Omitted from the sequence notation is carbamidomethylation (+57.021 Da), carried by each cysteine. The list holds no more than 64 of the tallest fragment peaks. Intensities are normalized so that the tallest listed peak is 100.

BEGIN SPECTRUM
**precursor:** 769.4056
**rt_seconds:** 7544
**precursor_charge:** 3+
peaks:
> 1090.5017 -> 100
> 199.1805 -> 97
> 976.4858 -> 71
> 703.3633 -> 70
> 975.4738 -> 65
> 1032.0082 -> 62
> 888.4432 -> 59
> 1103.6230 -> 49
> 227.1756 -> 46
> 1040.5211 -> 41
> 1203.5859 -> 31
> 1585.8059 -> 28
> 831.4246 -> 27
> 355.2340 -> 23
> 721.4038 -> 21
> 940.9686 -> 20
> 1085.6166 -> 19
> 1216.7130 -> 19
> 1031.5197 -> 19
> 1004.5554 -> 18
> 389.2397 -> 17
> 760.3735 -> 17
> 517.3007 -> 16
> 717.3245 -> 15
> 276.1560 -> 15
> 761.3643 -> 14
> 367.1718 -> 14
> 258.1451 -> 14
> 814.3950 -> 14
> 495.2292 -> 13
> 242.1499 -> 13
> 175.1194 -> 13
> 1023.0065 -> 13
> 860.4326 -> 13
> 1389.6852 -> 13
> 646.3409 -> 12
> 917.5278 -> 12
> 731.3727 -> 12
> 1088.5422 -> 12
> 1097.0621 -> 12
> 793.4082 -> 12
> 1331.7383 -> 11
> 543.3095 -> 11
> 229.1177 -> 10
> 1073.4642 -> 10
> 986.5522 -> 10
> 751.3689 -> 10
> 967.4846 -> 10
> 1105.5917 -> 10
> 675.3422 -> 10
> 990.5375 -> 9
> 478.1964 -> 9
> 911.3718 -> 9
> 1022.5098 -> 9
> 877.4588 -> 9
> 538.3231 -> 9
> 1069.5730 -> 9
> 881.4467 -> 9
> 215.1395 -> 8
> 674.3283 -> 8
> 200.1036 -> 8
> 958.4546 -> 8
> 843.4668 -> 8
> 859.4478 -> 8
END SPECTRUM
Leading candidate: LLQATGHPVSVIDSGQGEQLEK (confidence 99%)
Modifications: none; Elemental formula: C99H164N28O35; Precursor error: +1.6 ppm; Cleavages seen: 17 of 21; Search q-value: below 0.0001; Observed mass: 2305.195 Da
Peak annotations:
mz,ion
1090.5017,y10
199.1805,a2
976.4858,y19^2
703.3633,y6
975.4738,y9
1032.0082,y20-NH3^2
888.4432,y8
1103.6230,b11
227.1756,b2
1040.5211,y20^2
1203.5859,y11
1585.8059,y15
831.4246,y7
355.2340,b3
721.4038,b7
940.9686,y18^2
1085.6166,b11-H2O
1216.7130,b12
1031.5197,y20-H2O^2
1004.5554,b10
389.2397,y3
517.3007,y4
276.1560,y2
367.1718,int. ATGH
258.1451,y2-H2O
814.3950,y7-NH3
242.1499,int. LQ
1389.6852,y13
646.3409,y5
917.5278,b9
1088.5422,y21-NH3^2
1097.0621,y21^2
793.4082,y15^2
1331.7383,b13
543.3095,b11-H2O^2
229.1177,int. ID
986.5522,b10-H2O
967.4846,y19-H2O^2
881.4467,y17-H2O^2
200.1036,int. QA
958.4546,y9-NH3

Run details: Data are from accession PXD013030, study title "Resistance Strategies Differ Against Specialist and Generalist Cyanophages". Protease used: trypsin. MS2 spectra: HCD, acquired on Q Exactive.